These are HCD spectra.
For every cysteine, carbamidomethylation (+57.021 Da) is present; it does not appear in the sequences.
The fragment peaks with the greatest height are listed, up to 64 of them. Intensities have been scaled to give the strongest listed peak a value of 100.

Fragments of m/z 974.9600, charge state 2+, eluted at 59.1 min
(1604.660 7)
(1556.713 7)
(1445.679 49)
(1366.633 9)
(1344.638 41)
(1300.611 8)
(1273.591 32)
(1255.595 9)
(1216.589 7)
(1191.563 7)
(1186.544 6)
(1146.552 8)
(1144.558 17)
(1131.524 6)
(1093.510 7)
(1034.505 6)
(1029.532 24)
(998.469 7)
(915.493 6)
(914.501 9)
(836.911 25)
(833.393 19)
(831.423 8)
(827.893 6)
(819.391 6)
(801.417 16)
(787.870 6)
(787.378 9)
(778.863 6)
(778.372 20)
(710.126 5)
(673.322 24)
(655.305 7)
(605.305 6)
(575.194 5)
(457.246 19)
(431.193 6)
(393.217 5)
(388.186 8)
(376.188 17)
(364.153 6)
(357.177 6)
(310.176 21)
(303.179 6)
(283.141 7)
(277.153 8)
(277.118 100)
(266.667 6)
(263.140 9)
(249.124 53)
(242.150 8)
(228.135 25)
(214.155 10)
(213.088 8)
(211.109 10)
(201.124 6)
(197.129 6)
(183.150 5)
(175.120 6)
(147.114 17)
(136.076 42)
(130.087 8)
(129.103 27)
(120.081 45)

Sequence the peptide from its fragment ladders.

A neutral mass of 1947.905 Da follows from the precursor at m/z 974.9600 with charge 2+.

Take water plus a proton (19.018) as the start and read the y series from the C-terminus:
y1 147.114: +128.096 = K
y2 310.176: +163.062 = Y
y3 457.246: +147.070 = F
y5 673.322: +216.076 = maybe D + T, or E + S; order not shown
y6 801.417: +128.095 = K
y7 914.501: +113.084 = L/I
y8 1029.532: +115.031 = D
y9 1144.558: +115.026 = D
y10 1273.591: +129.033 = E
y11 1344.638: +71.047 = A
y12 1445.679: +101.041 = T
From the last y ion up to MH+: 503.23 = an unresolved gap

b series | from N-terminus | start H+ (1.007):
b2 277.118: +276.111 = maybe E + F; order not shown
b3 376.188: +99.070 = V

Joining the ladders at b 376.188 and y 1445.679: 128.05 = Q

The steps fix <gap 276.111>VQTAEDDLK<gap 216.076>FYK, where a mass stands for residues that they leave open. Each L may be isoleucine.

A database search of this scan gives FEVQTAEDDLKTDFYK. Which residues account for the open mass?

FE weighs 276.111, for the gap of 276.111.
TD weighs 216.075, for the gap of 216.076.
Calculated mass 1947.910 Da; observed 1947.905 Da.

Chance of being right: 0.99
Ions assigned:
- 120.081: F immonium
- 129.103: y1-H2O+
- 130.087: y1-NH3+
- 136.076: Y immonium
- 147.114: y1+
- 228.135: int VQ
- 249.124: a2+
- 277.118: b2+
- 310.176: y2+
- 357.177: int EVQ
- 364.153: int TDF
- 376.188: b3+
- 457.246: y3+
- 655.305: y5-H2O+
- 673.322: y5+
- 778.372: y13-H2O++
- 778.863: y13-NH3++
- 787.378: y13++
- 801.417: y6+
- 836.911: y14++
- 914.501: y7+
- 1029.532: y8+
- 1144.558: y9+
- 1255.595: y10-H2O+
- 1273.591: y10+
- 1344.638: y11+
- 1445.679: y12+
- 1556.713: y13-NH3+